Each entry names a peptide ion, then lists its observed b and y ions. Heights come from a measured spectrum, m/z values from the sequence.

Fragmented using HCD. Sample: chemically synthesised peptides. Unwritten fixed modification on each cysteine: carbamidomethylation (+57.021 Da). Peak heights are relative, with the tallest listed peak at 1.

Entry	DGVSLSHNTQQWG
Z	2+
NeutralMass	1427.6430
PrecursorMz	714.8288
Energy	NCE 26
1167.539 1.000 = b11+
262.119 0.850 = y2+
1039.480 0.440 = b10+
584.273 0.380 = b11++
677.313 0.250 = b12++
272.124 0.240 = b3+
696.331 0.220 = b7+
520.244 0.170 = b10++
911.422 0.160 = b9+
390.177 0.130 = y3+
1157.533 0.120 = y10+
810.374 0.090 = b8+
173.056 0.080 = b2+
359.156 0.070 = b4+
957.417 0.070 = y8+
1070.501 0.040 = y9+
456.215 0.030 = b9++
579.270 0.030 = y10++
END

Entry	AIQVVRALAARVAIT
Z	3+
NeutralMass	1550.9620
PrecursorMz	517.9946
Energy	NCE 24
684.428 1.000 = y13++
620.398 0.310 = y12++
716.959 0.180 = b14++
185.128 0.140 = b2+
660.417 0.130 = b13++
570.864 0.100 = y11++
120.066 0.080 = y1+
701.430 0.070 = y7+
313.187 0.060 = b3+
624.899 0.050 = b12++
630.393 0.030 = y6+
738.462 0.030 = b7+
233.150 0.020 = y2+
334.216 0.020 = b6++
369.735 0.020 = b7++
521.330 0.020 = y10++
426.277 0.010 = b8++
END

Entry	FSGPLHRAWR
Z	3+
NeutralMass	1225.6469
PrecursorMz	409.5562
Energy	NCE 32
540.297 1.000 = y9++
496.780 0.550 = y8++
175.119 0.210 = y1+
235.108 0.170 = b2+
468.270 0.130 = y7++
419.743 0.060 = y6++
361.198 0.050 = y2+
363.201 0.050 = y5++
END

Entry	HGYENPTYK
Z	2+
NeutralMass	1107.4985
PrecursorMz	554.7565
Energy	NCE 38
601.237 1.000 = b5+
195.088 0.460 = b2+
310.176 0.370 = y2+
147.113 0.330 = y1+
508.277 0.290 = y4+
487.194 0.230 = b4+
971.447 0.220 = y8+
358.151 0.190 = b3+
799.337 0.090 = b7+
914.425 0.080 = y7+
411.224 0.070 = y3+
622.320 0.060 = y5+
751.362 0.050 = y6+
698.289 0.040 = b6+
962.400 0.030 = b8+
301.122 0.020 = b5++
END

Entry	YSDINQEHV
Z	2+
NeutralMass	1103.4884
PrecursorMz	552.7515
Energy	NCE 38
255.145 1.000 = y2+
626.289 0.320 = y5+
384.188 0.210 = y3+
941.432 0.210 = y8+
366.130 0.180 = b3+
251.103 0.170 = b2+
739.373 0.150 = y6+
854.400 0.140 = y7+
512.246 0.090 = y4+
471.220 0.040 = y8++
END

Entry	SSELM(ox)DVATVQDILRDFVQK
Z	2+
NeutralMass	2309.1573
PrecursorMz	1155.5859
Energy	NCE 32
1532.843 1.000 = y13+
1461.806 0.790 = y12+
1261.690 0.640 = y10+
679.260 0.490 = b6+
304.114 0.480 = b3+
1360.758 0.360 = y11+
1018.604 0.350 = y8+
1133.631 0.330 = y9+
816.459 0.320 = y14++
905.520 0.230 = y7+
275.171 0.190 = y2+
417.198 0.190 = b4+
1631.911 0.190 = y14+
792.436 0.150 = y6+
1004.033 0.150 = y17++
521.308 0.140 = y4+
778.329 0.120 = b7+
1746.938 0.120 = y15+
564.233 0.110 = b5+
END

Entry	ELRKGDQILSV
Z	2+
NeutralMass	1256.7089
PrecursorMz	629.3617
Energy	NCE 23
527.306 1.000 = b9++
508.298 0.620 = y9++
570.822 0.460 = b10++
470.764 0.270 = b8++
940.521 0.190 = b8+
205.118 0.180 = y2+
564.840 0.180 = y10++
1053.605 0.110 = b9+
699.378 0.100 = b6+
318.202 0.090 = y3+
399.235 0.050 = b3+
827.437 0.050 = b7+
559.345 0.040 = y5+
118.086 0.030 = y1+
243.134 0.020 = b2+
414.222 0.020 = b7++
431.286 0.010 = y4+
584.352 0.010 = b5+
859.488 0.010 = y8+
END

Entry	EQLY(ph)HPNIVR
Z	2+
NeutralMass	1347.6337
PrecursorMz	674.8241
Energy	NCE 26
598.367 1.000 = y5+
735.426 0.640 = y6+
546.273 0.570 = y8++
978.456 0.320 = y7+
1091.540 0.310 = y8+
258.108 0.290 = b2+
175.119 0.280 = y1+
751.281 0.220 = b5+
489.731 0.200 = y7++
274.187 0.140 = y2+
610.303 0.130 = y9++
368.217 0.110 = y6++
614.222 0.110 = b4+
371.193 0.090 = b3+
1174.529 0.090 = b9+
387.271 0.060 = y3+
1075.461 0.050 = b8+
501.314 0.030 = y4+
END

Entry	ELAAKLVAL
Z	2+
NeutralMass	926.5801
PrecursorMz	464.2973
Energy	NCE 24
685.461 1.000 = y7+
203.139 0.980 = y2+
132.102 0.840 = y1+
614.424 0.400 = y6+
243.134 0.320 = b2+
543.386 0.310 = y5+
343.234 0.190 = y7++
725.456 0.170 = b7+
796.493 0.080 = b8+
314.171 0.050 = b3+
302.207 0.030 = y3+
399.776 0.030 = y8++
END

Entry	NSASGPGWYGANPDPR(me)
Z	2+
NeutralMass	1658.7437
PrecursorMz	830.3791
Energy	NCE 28
286.187 1.000 = y2+
903.432 0.290 = y8+
740.369 0.210 = y7+
1243.585 0.170 = y11+
202.082 0.100 = b2+
1300.607 0.100 = y12+
1387.639 0.090 = y13+
498.267 0.070 = y4+
622.296 0.070 = y11++
273.119 0.060 = b3+
612.310 0.050 = y5+
1089.511 0.050 = y9+
650.807 0.040 = y12++
757.326 0.040 = b8+
1146.533 0.040 = y10+
360.151 0.030 = b4+
683.347 0.030 = y6+
694.323 0.030 = y13++
920.390 0.030 = b9+
189.135 0.020 = y1+
1048.448 0.020 = b11+
1162.491 0.020 = b12+
1374.571 0.020 = b14+
417.173 0.010 = b5+
729.842 0.010 = y14++
END

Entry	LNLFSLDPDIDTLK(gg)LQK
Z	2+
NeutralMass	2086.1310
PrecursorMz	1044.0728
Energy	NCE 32
228.134 1.000 = b2+
1284.716 0.900 = y10+
341.218 0.510 = b3+
630.393 0.270 = y4+
1399.743 0.270 = y11+
844.525 0.190 = y6+
959.552 0.150 = y7+
1599.859 0.130 = y13+
388.255 0.110 = y3+
1072.636 0.110 = y8+
1512.827 0.090 = y12+
743.477 0.080 = y5+
642.862 0.070 = y10++
1187.663 0.060 = y9+
488.287 0.050 = b4+
575.319 0.050 = b5+
803.430 0.050 = b7+
275.171 0.040 = y2+
1746.927 0.040 = y14+
147.113 0.030 = y1+
END

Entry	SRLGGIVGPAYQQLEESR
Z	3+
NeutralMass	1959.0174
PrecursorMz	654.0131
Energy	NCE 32
740.441 1.000 = b8+
761.379 0.770 = y6+
908.531 0.760 = b10+
633.320 0.700 = y5+
889.437 0.590 = y7+
683.420 0.550 = b7+
520.236 0.530 = y4+
584.352 0.500 = b6+
1052.501 0.460 = y8+
262.151 0.310 = y2+
391.194 0.240 = y3+
610.799 0.230 = y10++
1071.595 0.220 = b11+
1123.538 0.170 = y9+
419.251 0.120 = b9++
1277.612 0.110 = y11+
175.119 0.100 = y1+
1199.653 0.100 = b12+
370.724 0.090 = b8++
1220.591 0.090 = y10+
454.769 0.080 = b10++
471.267 0.080 = b5+
639.310 0.070 = y11++
664.359 0.070 = b13++
536.301 0.050 = b11++
526.754 0.040 = y8++
600.330 0.040 = b12++
244.140 0.030 = b2+
317.164 0.020 = y5++
342.214 0.020 = b7++
357.224 0.020 = b3+
445.222 0.020 = y7++
720.902 0.020 = b14++
1327.712 0.020 = b13+
END

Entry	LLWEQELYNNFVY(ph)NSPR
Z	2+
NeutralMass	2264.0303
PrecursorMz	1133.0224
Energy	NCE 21
1019.938 1.000 = y15++
716.276 0.960 = y5+
1353.562 0.900 = y10+
1190.499 0.810 = y9+
1075.546 0.570 = b8+
912.483 0.560 = b7+
799.398 0.490 = b6+
962.413 0.420 = y7+
272.172 0.410 = y2+
1549.769 0.400 = b12+
1076.456 0.370 = y8+
359.204 0.320 = y3+
815.345 0.310 = y6+
1450.700 0.270 = b11+
1466.646 0.260 = y11+
473.247 0.210 = y4+
1189.589 0.140 = b9+
1303.632 0.110 = b10+
1595.689 0.100 = y12+
670.356 0.080 = b5+
542.297 0.070 = b4+
END

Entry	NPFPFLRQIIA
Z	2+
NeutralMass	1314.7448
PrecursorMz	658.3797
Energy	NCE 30
957.588 1.000 = y8+
359.171 0.360 = b3+
212.103 0.160 = b2+
479.298 0.130 = y8++
1104.656 0.110 = y9+
203.139 0.070 = y2+
500.772 0.070 = b8++
557.314 0.070 = b9++
860.535 0.070 = y7+
552.832 0.050 = y9++
1113.620 0.050 = b9+
713.467 0.040 = y6+
600.383 0.030 = y5+
601.358 0.030 = y10++
1000.536 0.020 = b8+
END